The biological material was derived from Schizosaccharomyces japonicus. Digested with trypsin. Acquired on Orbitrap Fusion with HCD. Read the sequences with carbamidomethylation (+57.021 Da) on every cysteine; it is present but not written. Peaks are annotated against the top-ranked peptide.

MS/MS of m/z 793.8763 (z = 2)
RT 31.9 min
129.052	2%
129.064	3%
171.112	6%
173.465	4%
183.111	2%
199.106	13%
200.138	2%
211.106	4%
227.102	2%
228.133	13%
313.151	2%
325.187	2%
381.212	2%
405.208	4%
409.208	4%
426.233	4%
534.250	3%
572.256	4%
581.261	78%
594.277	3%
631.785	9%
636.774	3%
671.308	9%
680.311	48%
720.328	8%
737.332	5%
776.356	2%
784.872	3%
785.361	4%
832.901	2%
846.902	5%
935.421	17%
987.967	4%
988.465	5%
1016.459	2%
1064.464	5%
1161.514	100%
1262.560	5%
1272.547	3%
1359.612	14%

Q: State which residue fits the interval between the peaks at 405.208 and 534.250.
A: Gap of 129.042 observed, consistent with residue mass 129.043 for glutamate (E).

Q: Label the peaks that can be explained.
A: 171.112 internal-PT-CO; 199.106 internal-PT; 200.138 a2; 211.106 b2-NH3; 227.102 internal-PE; 228.133 b2; 313.151 internal-NPT; 325.187 b3; 405.208 y3; 409.208 b4-NH3; 426.233 b4; 534.250 y4; 572.256 y9-H2O++; 581.261 y9++; 631.785 y10++; 671.308 y11-H2O++; 680.311 y11++; 720.328 y5; 737.332 y12++; 784.872 parent-H2O++; 785.361 parent-NH3++; 935.421 y7; 1064.464 y8; 1161.514 y9; 1262.560 y10; 1359.612 y11

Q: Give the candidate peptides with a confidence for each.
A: LNPTPESQWETER
Match confidence: near certain, 99%

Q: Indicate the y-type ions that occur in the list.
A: y3, y4, y5, y7, y8, y9, y10, y11 and y12.